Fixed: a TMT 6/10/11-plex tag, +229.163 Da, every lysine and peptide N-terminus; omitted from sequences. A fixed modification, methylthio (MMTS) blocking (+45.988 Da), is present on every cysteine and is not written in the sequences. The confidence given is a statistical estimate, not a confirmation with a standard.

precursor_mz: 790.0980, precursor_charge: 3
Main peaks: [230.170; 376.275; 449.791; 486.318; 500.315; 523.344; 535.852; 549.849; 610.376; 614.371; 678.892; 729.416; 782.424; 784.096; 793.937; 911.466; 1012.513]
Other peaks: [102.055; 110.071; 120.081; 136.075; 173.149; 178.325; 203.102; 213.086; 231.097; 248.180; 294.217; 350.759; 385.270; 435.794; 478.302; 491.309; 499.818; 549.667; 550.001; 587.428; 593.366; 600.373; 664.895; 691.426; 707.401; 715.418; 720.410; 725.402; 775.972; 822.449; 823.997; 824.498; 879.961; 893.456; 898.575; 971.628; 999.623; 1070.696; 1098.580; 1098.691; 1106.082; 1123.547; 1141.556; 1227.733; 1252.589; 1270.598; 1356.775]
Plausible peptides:
1. KLSETVEETEGN(-nh3)SFK - 0.75
Assignments:
m/z 102.055: imm. E
m/z 120.081: imm. F
m/z 203.102: int ET-CO
m/z 213.086: int ET-H2O
m/z 230.170: tag ion
m/z 231.097: int ET
m/z 294.217: b1^2
m/z 350.759: b2^2
m/z 376.275: y1
m/z 385.270: b3-H2O^2
m/z 449.791: b4-H2O^2
m/z 500.315: b5-H2O^2
m/z 523.344: y2
m/z 549.849: b6-H2O^2
m/z 587.428: b1
m/z 610.376: y3
m/z 614.371: b7-H2O^2
m/z 678.892: b8-H2O^2
m/z 729.416: b9-H2O^2
m/z 784.096: p-H2O^3
m/z 793.937: b10-H2O^2
m/z 822.449: b11-H2O^2
m/z 879.961: b12^2
m/z 893.456: y6
m/z 898.575: b4-H2O
m/z 999.623: b5-H2O
m/z 1098.691: b6-H2O
m/z 1123.547: y8
m/z 1227.733: b7-H2O
m/z 1252.589: y9
m/z 1356.775: b8-H2O

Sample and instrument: Species: Mus musculus. Digested with trypsin. Instrument | Orbitrap Fusion Lumos.